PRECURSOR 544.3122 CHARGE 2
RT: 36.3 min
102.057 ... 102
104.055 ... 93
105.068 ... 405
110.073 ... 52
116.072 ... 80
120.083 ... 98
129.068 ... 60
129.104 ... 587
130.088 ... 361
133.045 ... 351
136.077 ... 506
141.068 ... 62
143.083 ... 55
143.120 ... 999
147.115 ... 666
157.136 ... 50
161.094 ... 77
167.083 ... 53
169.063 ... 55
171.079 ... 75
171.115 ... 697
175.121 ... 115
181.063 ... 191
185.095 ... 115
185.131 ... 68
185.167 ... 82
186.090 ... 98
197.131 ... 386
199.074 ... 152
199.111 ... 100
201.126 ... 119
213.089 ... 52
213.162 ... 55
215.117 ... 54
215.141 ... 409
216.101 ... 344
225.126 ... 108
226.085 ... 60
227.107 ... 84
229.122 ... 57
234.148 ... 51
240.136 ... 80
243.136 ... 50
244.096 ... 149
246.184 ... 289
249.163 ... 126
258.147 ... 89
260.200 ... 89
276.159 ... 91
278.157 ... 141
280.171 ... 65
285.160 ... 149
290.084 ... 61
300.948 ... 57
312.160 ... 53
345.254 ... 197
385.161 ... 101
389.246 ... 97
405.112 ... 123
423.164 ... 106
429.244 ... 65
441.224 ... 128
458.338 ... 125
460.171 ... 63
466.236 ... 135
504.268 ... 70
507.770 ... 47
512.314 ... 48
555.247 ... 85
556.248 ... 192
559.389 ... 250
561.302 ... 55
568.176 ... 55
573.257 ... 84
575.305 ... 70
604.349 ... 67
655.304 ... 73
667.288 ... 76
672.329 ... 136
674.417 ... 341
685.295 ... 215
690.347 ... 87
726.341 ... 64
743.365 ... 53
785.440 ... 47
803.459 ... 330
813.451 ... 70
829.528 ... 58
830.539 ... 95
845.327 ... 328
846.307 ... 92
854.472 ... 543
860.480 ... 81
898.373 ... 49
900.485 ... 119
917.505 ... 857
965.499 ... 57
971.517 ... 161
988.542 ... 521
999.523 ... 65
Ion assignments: 147.115 [y1 +K], 246.184 [y2 +V], 345.254 [y3 +V], 458.338 [y4 +L], 559.389 [y5 +T], 674.417 [y6 +D], 803.459 [y7 +E], 917.505 [y8 +N], 988.542 [y9 +A], 171.115 [b2 +VA], 285.160 [b3 +N], 743.365 [b7], 129.104 [y1-H2O], 130.088 [y1-NH3], 900.485 [y8-NH3], 971.517 [y9-NH3], 726.341 [b7-NH3], 143.120 [a2], 460.171 [int NEDT], 102.057 [imm. E]
ID: VANEDTLVVK
Confidence in the match: very strong
Modifications: none
Elemental formula: C47H82N12O17
Precursor mass error: +16.3 ppm
Cleavages seen: 9 of 9
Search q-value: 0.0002
Probable second peptide in the scan: ELC(+57.02)EDYMK [z=2] - 243.136 [b2], 278.157 [y2], 441.224 [y3], 556.248 [y4], 685.295 [y5], 845.327 [y6]

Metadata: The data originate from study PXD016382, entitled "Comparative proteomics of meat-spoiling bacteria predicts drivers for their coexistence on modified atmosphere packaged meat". Sample details: material: bacterial cells; medium: meat simulation medium; time: exponential growth phase. Protease for the digest: trypsin. MS/MS on Q Exactive HF-X, fragmentation by HCD.